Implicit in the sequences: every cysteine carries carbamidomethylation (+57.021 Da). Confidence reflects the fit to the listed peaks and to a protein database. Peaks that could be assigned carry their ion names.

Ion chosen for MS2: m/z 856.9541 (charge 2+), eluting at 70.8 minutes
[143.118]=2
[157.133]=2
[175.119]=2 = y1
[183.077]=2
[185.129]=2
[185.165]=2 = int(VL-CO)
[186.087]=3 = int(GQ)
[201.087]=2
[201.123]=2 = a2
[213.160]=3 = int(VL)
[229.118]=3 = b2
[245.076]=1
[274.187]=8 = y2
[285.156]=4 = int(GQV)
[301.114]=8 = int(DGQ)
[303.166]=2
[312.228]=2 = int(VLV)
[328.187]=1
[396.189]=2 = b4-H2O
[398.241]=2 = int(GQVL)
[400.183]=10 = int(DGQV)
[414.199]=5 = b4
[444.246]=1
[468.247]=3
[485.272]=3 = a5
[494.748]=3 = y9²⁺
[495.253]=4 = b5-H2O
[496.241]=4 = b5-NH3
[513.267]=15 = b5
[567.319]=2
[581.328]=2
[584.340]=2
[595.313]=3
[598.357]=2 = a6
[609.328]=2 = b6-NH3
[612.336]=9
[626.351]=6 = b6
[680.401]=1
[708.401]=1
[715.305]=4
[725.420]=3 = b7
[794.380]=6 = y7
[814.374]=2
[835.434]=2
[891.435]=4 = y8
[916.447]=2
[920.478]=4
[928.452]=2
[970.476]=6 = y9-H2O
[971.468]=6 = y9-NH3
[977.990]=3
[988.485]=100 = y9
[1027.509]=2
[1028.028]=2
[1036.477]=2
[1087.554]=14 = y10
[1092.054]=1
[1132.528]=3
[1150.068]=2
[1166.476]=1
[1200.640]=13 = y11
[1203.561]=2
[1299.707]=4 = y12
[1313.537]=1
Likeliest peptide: IDGQVLVPPGYGQDVR
Assignment confidence: 0.99
Chemical formula: C76H121N21O24
Monoisotopic mass: 1711.8893 Da
Mass error: +2.5 ppm
Source protein: Multifunctional protein CAD (CAD, P27708)
Protein positions: 1795-1810

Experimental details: The sample comes from Homo sapiens. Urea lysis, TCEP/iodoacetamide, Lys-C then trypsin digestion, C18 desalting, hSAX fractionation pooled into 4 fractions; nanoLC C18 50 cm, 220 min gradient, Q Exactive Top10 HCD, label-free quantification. The sample: strain: NB4; material: cells; medium: RPMI-1640; method: label-free nanoLC-MS/MS, Q Exactive, Top10 HCD. The data were collected using HCD fragmentation.